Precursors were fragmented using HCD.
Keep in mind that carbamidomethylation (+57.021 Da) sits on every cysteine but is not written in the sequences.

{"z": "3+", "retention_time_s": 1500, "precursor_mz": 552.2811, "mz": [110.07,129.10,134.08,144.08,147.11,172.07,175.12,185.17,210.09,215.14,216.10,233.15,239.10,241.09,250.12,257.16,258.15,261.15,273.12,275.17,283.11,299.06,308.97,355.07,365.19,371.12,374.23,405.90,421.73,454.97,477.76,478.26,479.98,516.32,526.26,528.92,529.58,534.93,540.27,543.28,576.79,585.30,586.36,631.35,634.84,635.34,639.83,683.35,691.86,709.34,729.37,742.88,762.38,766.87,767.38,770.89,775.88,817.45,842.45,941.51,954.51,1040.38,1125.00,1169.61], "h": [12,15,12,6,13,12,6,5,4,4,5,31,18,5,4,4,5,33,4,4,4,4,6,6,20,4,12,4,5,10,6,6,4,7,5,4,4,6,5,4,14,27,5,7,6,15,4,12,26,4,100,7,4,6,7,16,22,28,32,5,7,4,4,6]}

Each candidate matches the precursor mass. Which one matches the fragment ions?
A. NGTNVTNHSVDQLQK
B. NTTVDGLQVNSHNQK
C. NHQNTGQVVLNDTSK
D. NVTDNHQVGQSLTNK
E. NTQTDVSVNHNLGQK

A. The counts of b and y ions that match are 13 for A, 4 for B, 2 for C, 2 for D and 4 for E.

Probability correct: 99%
Peak annotations:
m/z 110.07: immonium H
m/z 129.10: y1-H2O+
m/z 144.08: a2+
m/z 147.11: y1+
m/z 172.07: b2+
m/z 257.16: y2-H2O+
m/z 258.15: y2-NH3+
m/z 273.12: b3+
m/z 275.17: y2+
m/z 477.76: y8++
m/z 478.26: y8++ isotope
m/z 516.32: y4+
m/z 526.26: y9-NH3++
m/z 576.79: y10-NH3++
m/z 585.30: y10++
m/z 631.35: y5+
m/z 634.84: y11++
m/z 683.35: y12-NH3++
m/z 691.86: y12++
m/z 762.38: y14-NH3++
m/z 770.89: y14++
m/z 817.45: y7+
m/z 954.51: y8+